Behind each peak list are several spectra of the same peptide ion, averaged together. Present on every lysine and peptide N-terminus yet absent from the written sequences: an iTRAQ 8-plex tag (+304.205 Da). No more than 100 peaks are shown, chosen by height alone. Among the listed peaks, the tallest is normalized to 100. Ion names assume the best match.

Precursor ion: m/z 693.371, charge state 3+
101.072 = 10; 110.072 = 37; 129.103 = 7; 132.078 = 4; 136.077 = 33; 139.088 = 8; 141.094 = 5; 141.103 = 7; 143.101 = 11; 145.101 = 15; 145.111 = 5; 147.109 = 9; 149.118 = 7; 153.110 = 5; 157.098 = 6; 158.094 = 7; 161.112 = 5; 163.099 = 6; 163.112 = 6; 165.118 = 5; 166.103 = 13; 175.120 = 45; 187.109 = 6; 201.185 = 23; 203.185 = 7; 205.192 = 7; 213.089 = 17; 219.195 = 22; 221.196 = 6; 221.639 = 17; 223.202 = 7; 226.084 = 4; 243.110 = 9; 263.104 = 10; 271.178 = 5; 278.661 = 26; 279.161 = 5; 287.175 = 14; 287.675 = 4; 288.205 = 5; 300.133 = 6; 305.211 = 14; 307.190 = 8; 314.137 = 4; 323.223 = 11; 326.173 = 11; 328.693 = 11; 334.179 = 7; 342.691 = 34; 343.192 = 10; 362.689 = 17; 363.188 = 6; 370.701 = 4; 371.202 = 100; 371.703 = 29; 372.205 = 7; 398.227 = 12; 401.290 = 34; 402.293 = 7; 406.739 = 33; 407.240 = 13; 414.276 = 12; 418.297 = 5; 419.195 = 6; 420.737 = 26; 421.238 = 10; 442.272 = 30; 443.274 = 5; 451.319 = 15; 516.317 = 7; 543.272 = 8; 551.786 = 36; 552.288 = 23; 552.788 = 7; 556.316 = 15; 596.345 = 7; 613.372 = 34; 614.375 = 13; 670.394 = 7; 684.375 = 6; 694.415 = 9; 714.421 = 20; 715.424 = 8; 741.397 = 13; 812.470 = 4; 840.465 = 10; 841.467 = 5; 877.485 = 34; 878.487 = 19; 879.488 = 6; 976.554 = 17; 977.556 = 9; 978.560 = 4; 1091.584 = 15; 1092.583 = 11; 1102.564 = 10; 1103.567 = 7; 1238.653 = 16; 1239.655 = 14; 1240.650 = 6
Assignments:
y1	175.120
y2	288.205
y3	401.290
y4	516.317
y5	613.372
y5++	307.190
y6	714.421
y7	877.485
y8	976.554
y9	1091.584
y10	1238.653
b1	442.272
b1++	221.639
b2	556.316
b2++	278.661
b3	684.375
b3++	342.691
b4	741.397
b4++	371.202
b5	840.465
b5++	420.737
b7	1102.564
b7++	551.786
y1-NH3	158.094
y2-NH3	271.178
y5-NH3	596.345
b3-NH3++	334.179
b4-NH3++	362.689
b7-NH3++	543.272
a1	414.276
a5	812.470
int. GV-CO	129.103
int. GV	157.098
int. PD	213.089
int. NQ	243.110
int. FD	263.104
int. NQG	300.133
int. TPD	314.137
int. PDI	326.173
int. GVFD	419.195
imm Q	101.072
imm H	110.072
imm Y	136.077
intact tag	305.211
b2++ iso1	279.161
b3++ iso1	343.192
b4-NH3++ iso1	363.188
b4++ iso1	371.703
b4++ iso2	372.205
y3 iso1	402.293
b5++ iso1	421.238
b1 iso1	443.274
b7++ iso1	552.288
b7++ iso2	552.788
y5 iso1	614.375
y6 iso1	715.424
b5 iso1	841.467
y7 iso1	878.487
y7 iso2	879.488
y8 iso1	977.556
y8 iso2	978.560
y9 iso1	1092.583
b7 iso1	1103.567
y10 iso1	1239.655
y10 iso2	1240.650
Candidate peptides:
* HNQGVFDVYTPDILR (99%)
Modified residues: only the fixed ones
Chemical formula: C87[13C]7H144N25[15N]O27
Monoisotopic mass: 2077.0899 Da
Share of listed intensity explained: 75%
Backbone bonds with an ion: 14 of 14
Taxon: Escherichia coli
Residues whose order the peaks leave open: none

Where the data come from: Sample: Escherichia coli. For these spectra the fragmentation method was HCD.